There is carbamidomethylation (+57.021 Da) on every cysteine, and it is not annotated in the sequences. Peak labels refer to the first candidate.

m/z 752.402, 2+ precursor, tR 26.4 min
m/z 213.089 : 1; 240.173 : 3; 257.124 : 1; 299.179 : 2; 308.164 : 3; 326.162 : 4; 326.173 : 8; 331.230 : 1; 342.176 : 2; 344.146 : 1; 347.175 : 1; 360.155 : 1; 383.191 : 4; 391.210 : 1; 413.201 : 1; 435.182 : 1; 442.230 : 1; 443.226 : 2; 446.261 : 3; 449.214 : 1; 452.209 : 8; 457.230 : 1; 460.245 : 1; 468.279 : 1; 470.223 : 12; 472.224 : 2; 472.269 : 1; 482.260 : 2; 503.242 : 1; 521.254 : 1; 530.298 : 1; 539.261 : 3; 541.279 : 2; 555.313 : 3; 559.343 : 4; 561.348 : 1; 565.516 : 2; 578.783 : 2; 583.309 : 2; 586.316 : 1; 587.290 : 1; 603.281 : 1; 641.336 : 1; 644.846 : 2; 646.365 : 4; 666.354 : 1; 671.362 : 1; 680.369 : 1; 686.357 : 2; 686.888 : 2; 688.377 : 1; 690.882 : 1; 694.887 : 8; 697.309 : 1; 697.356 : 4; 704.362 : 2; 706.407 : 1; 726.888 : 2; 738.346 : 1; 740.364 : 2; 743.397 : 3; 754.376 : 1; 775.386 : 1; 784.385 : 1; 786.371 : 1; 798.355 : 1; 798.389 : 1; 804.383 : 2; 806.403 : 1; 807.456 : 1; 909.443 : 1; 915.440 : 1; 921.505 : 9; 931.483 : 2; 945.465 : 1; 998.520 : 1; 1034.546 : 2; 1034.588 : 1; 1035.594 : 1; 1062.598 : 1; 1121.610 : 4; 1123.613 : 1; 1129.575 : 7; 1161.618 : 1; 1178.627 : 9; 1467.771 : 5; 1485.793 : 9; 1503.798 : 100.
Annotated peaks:
precursor: 1503.80
b5: 470.22
y11: 1178.63
y8: 921.51
b3: 326.17
b5-18: 452.21
y13^2: 694.89
b4: 383.19
b7: 697.36
y5: 559.34
y10: 1121.61
y12^2: 646.37
y4: 446.26
a6: 555.31
b3-18: 308.16
precursor-18^2: 743.40
b6: 583.31
y13-17^2: 686.36
y6: 706.41
a5: 442.23
b2: 213.09
y3: 331.23
y11-17: 1161.62
b9: 945.47
internal PIGSI: 468.28
y7: 807.46
y9: 1034.59
b8: 798.39
Sequence: DPIGSINTFIDALK (0.99)
PTMs: none | Molecular formula: C68H110N16O22 | Theoretical neutral mass: 1502.7981 Da | Cleavages seen: 11 of 13 | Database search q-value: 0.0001 | Source protein: Killer toxin-resistance protein 5 (KRE5, P22023) | Precursor neutral mass: 1502.789 Da

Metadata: Sampled organism(s): Saccharomyces cerevisiae. Enzymatic digestion was performed using trypsin.